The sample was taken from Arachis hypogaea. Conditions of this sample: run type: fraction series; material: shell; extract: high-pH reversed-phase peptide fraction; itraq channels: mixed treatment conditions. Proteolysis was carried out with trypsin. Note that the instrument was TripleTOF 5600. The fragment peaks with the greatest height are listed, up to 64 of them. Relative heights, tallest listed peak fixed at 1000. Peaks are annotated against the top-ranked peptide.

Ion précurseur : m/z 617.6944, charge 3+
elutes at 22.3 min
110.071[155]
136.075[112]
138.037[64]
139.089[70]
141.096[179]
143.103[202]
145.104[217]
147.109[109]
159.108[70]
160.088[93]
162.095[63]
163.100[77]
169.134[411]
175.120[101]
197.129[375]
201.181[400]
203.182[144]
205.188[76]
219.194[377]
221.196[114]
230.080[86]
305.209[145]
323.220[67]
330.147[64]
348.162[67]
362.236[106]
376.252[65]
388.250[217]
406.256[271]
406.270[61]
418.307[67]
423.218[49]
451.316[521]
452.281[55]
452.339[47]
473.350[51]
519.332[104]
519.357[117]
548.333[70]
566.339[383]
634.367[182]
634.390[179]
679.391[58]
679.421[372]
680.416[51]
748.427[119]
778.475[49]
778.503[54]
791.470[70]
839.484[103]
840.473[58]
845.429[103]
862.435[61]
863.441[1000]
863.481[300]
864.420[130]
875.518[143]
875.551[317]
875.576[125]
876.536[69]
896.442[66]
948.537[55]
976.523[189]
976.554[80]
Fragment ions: 451.316 is y1 +K[+304.2054], 566.339 is y2 +D, 679.421 is y3 +I, 778.503 is y4 +V, 875.551 is y5 +P, 406.256 is b1 +[+304.2054]-T, 634.367 is b3 +ID, 748.427 is b4 +N, 863.441 is b5 +D, 976.523 is b6 +I, 548.333 is y2-H2O, 845.429 is b5-H2O, 305.209 is cleaved tag
Assignment: [+304.2054]-TIDNDIPVIDK[+304.2054] - 99%
Modifications: an iTRAQ 8-plex tag on the N-terminus and an iTRAQ 8-plex tag on K11
Molecular formula: C68[13C]14H139N19[15N]2O26
Calculated monoisotopic mass: 1850.0611 Da
Mass error: +0.2 ppm
Explained intensity: 37%
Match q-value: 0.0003
Stretches of unproven order: I2-D3